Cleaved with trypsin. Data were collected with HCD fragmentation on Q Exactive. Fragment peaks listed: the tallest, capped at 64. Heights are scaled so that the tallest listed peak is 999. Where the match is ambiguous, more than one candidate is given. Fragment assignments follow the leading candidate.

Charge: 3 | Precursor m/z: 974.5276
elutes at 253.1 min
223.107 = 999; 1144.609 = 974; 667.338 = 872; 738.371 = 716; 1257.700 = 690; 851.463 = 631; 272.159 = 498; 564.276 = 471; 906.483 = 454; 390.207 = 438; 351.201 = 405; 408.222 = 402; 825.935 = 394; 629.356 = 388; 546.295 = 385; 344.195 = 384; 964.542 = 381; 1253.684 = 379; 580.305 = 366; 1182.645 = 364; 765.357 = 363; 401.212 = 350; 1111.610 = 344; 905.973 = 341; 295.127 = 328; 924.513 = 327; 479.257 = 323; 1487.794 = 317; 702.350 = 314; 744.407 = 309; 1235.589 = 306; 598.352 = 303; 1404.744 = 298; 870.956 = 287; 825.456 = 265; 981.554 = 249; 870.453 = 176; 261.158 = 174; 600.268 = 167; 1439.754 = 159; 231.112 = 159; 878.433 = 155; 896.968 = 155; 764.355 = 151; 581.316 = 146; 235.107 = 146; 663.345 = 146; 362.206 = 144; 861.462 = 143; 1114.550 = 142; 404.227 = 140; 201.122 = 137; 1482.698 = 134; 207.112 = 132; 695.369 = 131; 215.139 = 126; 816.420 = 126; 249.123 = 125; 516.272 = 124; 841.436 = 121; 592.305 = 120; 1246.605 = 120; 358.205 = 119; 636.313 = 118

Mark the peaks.
y2 = 223.107 | y3 = 351.201 | y4 = 408.222 | y5 = 479.257 | y6 = 580.305 | y7 = 667.338 | y8 = 738.371 | y9 = 851.463 | y10 = 964.542 | y11 = 1111.610 | y12 = 1182.645 | y13 = 1253.684 | b8 = 825.456 | b10 = 981.554 | b11 = 1144.609 | b12 = 1257.700 | b12++ = 629.356 | b16++ = 870.453 | b17++ = 905.973 | b8-H2O++ = 404.227 | b14-H2O = 1487.794 | b14-H2O++ = 744.407 | b15-H2O++ = 825.935 | b17-H2O++ = 896.968 | int TV = 201.122 | int YA-CO = 207.112 | int FT-H2O = 231.112 | int YA = 235.107 | int FT = 249.123 | int IF = 261.158 | int IAS = 272.159 | int IFT-H2O = 344.195 | int TAGK = 358.205 | int IFT = 362.206 | b16++ M+1 = 870.956

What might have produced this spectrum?
VVGLAHFTVGYIFTYAAFLIASTAGKFG - 99%

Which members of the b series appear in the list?
b8, b10, b11, b12, b16 and b17.